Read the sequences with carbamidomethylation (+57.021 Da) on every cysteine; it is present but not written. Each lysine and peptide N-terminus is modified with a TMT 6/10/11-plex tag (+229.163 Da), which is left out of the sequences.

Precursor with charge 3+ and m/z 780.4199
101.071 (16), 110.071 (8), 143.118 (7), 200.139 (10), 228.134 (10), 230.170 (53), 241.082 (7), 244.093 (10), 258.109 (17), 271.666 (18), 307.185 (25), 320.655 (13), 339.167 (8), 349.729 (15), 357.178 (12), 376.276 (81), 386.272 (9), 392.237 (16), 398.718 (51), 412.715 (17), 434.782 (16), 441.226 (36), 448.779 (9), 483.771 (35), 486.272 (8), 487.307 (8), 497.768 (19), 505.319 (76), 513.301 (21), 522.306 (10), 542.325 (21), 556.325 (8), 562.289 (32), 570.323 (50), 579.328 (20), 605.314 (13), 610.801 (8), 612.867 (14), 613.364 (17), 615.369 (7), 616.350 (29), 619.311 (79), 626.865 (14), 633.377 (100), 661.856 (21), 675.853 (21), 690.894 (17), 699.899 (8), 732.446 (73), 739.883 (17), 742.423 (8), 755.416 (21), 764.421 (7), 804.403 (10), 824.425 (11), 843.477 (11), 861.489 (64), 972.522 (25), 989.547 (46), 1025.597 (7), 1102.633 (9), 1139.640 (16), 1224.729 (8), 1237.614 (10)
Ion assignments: 376.28: y1, 505.32: y2, 633.38: y3, 732.45: y4, 861.49: y5, 989.55: y6, 1102.63: y7, 386.27: b1, 320.66: b3++, 824.43: b5, 412.72: b5++, 441.23: b6++, 497.77: b7++, 562.29: b8++, 1237.61: b9, 619.31: b9++, 675.85: b10++, 739.88: b11++, 804.40: b12++, 487.31: y2-H2O, 615.37: y3-H2O, 616.35: y3-NH3, 843.48: y5-H2O, 972.52: y6-NH3, 486.27: y6-H2O++, 542.33: b3-H3PO4, 271.67: b3-H3PO4++, 613.36: b4-H3PO4, 307.19: b4-H3PO4++, 392.24: b6-H3PO4++, 448.78: b7-H3PO4++, 1025.60: b8-H3PO4, 513.30: b8-H3PO4++, 1139.64: b9-H3PO4, 570.32: b9-H3PO4++, 610.80: b9-NH3++, 626.87: b10-H3PO4++, 690.89: b11-H3PO4++, 755.42: b12-H3PO4++, 200.14: internal-NI-CO, 228.13: internal-NI, 244.09: internal-EN, 258.11: internal-QE, 339.17: internal-IEN-H2O, 357.18: internal-IEN, 101.07: imm. Q, 230.17: intact tag
Putative peptide: RSS(ph)AIGIENIQEVQEK, probability 0.65; alternatively RS(ph)SAIGIENIQEVQEK, probability 0.35
The doubt is over which residue is modified.
Taxon: Rattus norvegicus
Neutral mass: 2338.238 Da

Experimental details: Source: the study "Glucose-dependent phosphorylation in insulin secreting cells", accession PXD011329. Source species: Rattus norvegicus. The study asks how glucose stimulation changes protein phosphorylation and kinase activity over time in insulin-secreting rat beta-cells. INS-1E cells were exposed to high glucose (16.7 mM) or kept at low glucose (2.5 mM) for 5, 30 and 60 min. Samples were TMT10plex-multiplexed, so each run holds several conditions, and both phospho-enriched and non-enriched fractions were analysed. The digestion used trypsin. MS/MS acquired on LTQ Orbitrap Elite.